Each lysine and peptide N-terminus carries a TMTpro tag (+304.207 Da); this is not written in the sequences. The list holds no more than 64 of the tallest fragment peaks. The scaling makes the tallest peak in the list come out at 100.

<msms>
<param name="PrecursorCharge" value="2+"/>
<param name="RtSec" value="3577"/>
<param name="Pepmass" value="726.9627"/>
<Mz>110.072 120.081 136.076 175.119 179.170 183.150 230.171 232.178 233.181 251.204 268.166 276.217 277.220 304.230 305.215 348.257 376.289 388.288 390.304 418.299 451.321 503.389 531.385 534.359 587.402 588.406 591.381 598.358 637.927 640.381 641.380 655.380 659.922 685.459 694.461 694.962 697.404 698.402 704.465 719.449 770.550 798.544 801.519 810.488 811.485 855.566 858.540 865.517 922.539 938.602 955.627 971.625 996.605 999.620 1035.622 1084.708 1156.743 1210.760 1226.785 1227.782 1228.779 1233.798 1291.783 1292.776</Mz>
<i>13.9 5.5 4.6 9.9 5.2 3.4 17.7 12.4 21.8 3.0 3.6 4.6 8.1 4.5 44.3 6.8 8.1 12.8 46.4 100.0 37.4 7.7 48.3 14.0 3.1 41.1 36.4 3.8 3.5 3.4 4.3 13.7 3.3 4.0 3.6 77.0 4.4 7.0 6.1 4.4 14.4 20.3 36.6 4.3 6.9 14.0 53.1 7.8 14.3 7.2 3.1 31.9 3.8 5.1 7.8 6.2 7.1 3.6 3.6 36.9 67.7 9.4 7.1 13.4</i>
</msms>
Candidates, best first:
1. LLGPLGM[Oxidation]K: 99%
Chemical formula: C54[13C]14H119N11[15N]4O16S | Monoisotopic mass: 1451.9031 Da | Share of listed intensity explained: 66% | Bond coverage: 7 of 7 | Species: Mus musculus | Residues the ladder does not order: none
Peak labels:
451.321: y1
598.358: y2
655.380: y3
865.517: y5
922.539: y6
1035.622: y7
418.299: b1
531.385: b2
588.406: b3
685.459: b4
798.544: b5
855.566: b6
534.359: y2-CH4SO
591.381: y3-CH4SO
704.465: y4-CH4SO
801.519: y5-CH4SO
858.540: y6-CH4SO
971.625: y7-CH4SO
938.602: b7-CH4SO
390.304: a1
503.389: a2
770.550: a5
694.962: precursor-CH4SO++
268.166: LGP internal
305.215: intact tag

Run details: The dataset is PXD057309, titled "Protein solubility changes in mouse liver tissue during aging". Sample source (organism): Mus musculus. Recorded for this sample: run type: fraction series; material: liver; fraction: 22. Proteolysis was carried out with trypsin. For these measurements the instrument was Orbitrap Exploris 480 and fragmentation was done by HCD.